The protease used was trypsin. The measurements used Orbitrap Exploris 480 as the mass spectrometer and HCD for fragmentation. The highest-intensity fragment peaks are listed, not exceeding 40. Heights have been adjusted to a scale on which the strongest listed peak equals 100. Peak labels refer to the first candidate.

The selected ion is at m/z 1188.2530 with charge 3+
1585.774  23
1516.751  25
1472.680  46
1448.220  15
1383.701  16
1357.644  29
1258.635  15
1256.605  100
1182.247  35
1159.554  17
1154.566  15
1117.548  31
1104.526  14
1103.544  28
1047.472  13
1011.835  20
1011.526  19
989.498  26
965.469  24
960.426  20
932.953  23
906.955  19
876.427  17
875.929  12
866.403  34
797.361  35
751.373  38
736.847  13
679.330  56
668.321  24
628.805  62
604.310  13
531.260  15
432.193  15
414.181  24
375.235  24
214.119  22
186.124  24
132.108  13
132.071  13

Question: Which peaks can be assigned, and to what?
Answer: 186.124: a2; 214.119: b2; 375.235: y3; 414.181: b4-H2O; 432.193: b4; 531.260: b5; 604.310: y6; 628.805: y12 2+; 668.321: b6; 679.330: y13 2+; 736.847: y14 2+; 751.373: y7; 797.361: b7; 866.403: y8; 875.929: b15 2+; 876.427: b15 2+ isotope; 906.955: y17 2+; 932.953: b16 2+; 960.426: b8; 965.469: y9; 989.498: b17 2+; 1011.526: y19-NH3 2+; 1047.472: b9; 1103.544: b19 2+; 1159.554: y11; 1182.247: prec-H2O 3+; 1256.605: y12; 1258.635: y23 2+; 1357.644: y13; 1383.701: y25 2+; 1448.220: y26 2+; 1472.680: y14; 1516.751: y27 2+; 1585.774: y15

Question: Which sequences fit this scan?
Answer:
- NVSMVHEYSGKEYLINLIDTPGHVDFGGDVTR - 99%

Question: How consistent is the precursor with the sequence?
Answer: Theoretical m/z 1188.2472; mass error +4.9 ppm.